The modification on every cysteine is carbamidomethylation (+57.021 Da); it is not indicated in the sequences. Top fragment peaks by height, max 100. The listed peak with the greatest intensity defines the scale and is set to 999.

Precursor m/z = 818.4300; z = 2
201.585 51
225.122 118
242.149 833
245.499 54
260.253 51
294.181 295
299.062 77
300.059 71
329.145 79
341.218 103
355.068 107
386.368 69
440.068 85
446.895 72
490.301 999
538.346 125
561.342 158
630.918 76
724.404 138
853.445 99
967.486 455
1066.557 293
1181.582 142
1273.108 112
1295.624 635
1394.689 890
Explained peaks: y(2) (294.181); y(4) (490.301); y(5) (561.342); y(6) (724.404); y(7) (853.445); y(8) (967.486); y(9) (1066.557); y(10) (1181.582); y(11) (1295.624); y(12) (1394.689); b(2) (242.149); b(3) (341.218); b(2)-NH3 (225.122); VND internal (329.145)
Top hit: IQVNDVNEYAPVFK (confidence 99%)
Modified residues: none
Formula: C75H114N18O23
Theoretical neutral mass: 1634.8304 Da
Error: +9.2 ppm
Cleavages seen: 10 of 13
Order not shown by the fragments: I1-Q2, P11-V12, F13-K14

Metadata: Organism: Homo sapiens. The sample: material: exosomes (extracellular vesicles) from AML blasts; clinical group: acute myeloid leukemia; method: LC-MS/MS, Q Exactive. Acquired with HCD fragmentation.